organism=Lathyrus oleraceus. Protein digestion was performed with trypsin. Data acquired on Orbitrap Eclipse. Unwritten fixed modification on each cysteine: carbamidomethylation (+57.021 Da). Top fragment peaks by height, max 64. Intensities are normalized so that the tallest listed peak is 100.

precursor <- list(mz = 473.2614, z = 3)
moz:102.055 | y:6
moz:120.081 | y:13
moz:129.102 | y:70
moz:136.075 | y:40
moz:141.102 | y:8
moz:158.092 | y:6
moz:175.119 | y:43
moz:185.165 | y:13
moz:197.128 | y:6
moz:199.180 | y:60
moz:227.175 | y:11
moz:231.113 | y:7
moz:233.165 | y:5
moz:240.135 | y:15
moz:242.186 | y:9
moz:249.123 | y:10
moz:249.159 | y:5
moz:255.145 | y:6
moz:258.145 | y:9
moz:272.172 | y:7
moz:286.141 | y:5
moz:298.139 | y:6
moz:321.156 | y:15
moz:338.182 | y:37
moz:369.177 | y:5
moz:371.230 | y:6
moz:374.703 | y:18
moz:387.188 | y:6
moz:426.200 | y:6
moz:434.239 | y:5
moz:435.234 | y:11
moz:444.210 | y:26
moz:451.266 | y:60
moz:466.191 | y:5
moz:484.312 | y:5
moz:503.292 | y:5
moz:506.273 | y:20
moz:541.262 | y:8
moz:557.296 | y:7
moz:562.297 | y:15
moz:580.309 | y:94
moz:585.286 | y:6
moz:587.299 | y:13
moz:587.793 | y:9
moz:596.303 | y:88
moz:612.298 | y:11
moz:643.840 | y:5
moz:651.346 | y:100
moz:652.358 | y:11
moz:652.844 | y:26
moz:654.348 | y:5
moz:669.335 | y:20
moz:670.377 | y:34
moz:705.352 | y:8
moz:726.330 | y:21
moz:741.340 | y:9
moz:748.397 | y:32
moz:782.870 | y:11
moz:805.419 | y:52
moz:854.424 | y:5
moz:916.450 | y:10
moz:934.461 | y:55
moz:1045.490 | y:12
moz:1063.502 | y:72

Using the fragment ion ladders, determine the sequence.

The precursor has m/z 473.2614 and charge 3+, which gives a neutral mass of 1416.762 Da.

Reading the y ions from the C-terminus, with water plus a proton (19.018) as the start:
y1 175.119: +156.101 = R
y2 338.182: +163.063 = Y
y3 451.266: +113.084 = L/I
y4 580.309: +129.043 = E
y5 651.346: +71.037 = A
y6 748.397: +97.051 = P
y7 805.419: +57.022 = G
y8 934.461: +129.042 = E
y9 1063.502: +129.041 = E
What remains between the final y ion and the whole peptide (MH+)? 354.27 = a gap of unknown composition

The b series is read from the N-terminus and starts from a proton (1.007):
b2 227.175: +226.168 = maybe L/I + L/I
b4 484.312: +257.137 = tentatively E + K, or R + T, order unknown
b? 670.377: +186.065 = tentatively W, or A + D, or E + G, order unknown

b 227.175 plus y 1063.502 differs from the neutral mass plus two protons by 128.10 = K

Sequence with mass gaps: <226.168>KEEGPAELYR. L is written for L/I.

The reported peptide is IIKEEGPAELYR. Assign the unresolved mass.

226.168 = II (calculated 226.168)
The whole peptide comes to 1416.761 Da, against 1416.762 measured.

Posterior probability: 99%
Identified fragments:
imm E: 102.055
imm Y: 136.075
y_1-NH3: 158.092
y_1: 175.119
a_2: 199.180
b_2: 227.175
internal KE-H2O: 240.135
internal IK: 242.186
internal KE: 258.145
internal PAE: 298.139
y_2-NH3: 321.156
y_2: 338.182
internal KEE-H2O: 369.177
internal IKE: 371.230
y_6^2: 374.703
internal KEE: 387.188
y_3-NH3: 434.239
internal KEEG: 444.210
y_3: 451.266
b_4: 484.312
y_4-H2O: 562.297
y_4: 580.309
y_10-H2O^2: 587.299
y_10-NH3^2: 587.793
y_10^2: 596.303
y_11-H2O^2: 643.840
y_5: 651.346
y_11^2: 652.844
b_6: 670.377
y_6: 748.397
y_7: 805.419
y_8-H2O: 916.450
y_8: 934.461
y_9-H2O: 1045.490
y_9: 1063.502